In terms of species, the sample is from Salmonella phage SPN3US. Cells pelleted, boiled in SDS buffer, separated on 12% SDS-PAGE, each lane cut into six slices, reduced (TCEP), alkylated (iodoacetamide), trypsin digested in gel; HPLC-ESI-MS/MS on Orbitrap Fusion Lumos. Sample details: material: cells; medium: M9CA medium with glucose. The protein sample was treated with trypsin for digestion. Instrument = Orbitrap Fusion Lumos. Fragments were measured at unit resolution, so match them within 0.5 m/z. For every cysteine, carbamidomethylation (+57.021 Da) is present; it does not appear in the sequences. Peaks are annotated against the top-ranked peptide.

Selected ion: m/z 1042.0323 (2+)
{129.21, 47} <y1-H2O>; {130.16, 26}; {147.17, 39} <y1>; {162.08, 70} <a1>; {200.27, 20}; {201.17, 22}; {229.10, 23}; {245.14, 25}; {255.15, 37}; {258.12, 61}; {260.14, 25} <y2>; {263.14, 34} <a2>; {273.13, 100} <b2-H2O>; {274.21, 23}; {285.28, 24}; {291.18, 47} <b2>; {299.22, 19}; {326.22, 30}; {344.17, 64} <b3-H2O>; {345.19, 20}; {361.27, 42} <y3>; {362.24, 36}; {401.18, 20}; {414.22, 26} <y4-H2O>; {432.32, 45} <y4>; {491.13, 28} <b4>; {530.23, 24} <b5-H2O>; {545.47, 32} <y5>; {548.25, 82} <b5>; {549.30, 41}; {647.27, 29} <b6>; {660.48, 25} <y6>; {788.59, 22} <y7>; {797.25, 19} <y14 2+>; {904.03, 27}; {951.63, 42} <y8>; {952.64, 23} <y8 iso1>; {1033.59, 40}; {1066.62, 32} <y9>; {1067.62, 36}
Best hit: (ac)-FTAEGVQEIDYKDIATLK, strong, 85%
Mods: acetylation on the N-terminus; Calculated mass: 2082.0521 Da; Mass error: -1.0 ppm; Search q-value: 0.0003